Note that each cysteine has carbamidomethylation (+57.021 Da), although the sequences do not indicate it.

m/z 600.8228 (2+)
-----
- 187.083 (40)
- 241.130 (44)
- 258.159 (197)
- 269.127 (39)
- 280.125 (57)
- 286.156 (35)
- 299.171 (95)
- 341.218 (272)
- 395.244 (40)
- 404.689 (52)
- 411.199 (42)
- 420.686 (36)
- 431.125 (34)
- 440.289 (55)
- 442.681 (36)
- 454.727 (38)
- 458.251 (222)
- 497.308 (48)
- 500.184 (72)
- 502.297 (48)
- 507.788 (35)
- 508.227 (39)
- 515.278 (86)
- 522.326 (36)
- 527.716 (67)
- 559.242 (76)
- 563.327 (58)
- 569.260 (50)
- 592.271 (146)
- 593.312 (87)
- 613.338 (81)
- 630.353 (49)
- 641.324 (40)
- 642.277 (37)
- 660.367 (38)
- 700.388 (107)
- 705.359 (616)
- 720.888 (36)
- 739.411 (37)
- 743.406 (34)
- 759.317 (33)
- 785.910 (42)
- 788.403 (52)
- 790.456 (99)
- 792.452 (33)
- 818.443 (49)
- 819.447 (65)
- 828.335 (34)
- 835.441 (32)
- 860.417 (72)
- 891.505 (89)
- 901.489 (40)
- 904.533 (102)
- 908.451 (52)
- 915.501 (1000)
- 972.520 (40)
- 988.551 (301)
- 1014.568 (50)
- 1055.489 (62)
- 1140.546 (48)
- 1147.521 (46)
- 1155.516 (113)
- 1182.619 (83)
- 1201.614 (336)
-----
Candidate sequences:
- WVPILGEMQK, high, 99%
Chemical formula: C56H89N13O14S
Theoretical neutral mass: 1199.6373 Da
Matched intensity: 38%
Backbone bonds with an ion: 5 of 9
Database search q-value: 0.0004
From protein: Golgi associated RAB2 interactor family member 5B (Garin5b, L7N480)
Observed mass: 1199.631 Da
Order taken from the database: G6-K10
Annotated peaks:
m/z 258.159: a2
m/z 286.156: b2
m/z 458.251: y8++
m/z 507.788: y9++
m/z 592.271: y5
m/z 705.359: y6
m/z 818.443: y7
m/z 915.501: y8
m/z 1014.568: y9

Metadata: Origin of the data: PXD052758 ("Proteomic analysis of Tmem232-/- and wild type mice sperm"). Sample species: Mus musculus. Sample conditions: material: sperm from caudal epididymis; time: 8 weeks old; multiplexed genotypes: Tmem232 knockout and wild type. The protease used was trypsin. Data acquired on timsTOF Pro. Fragments with a clear isotope pattern were recalculated as singly charged ions.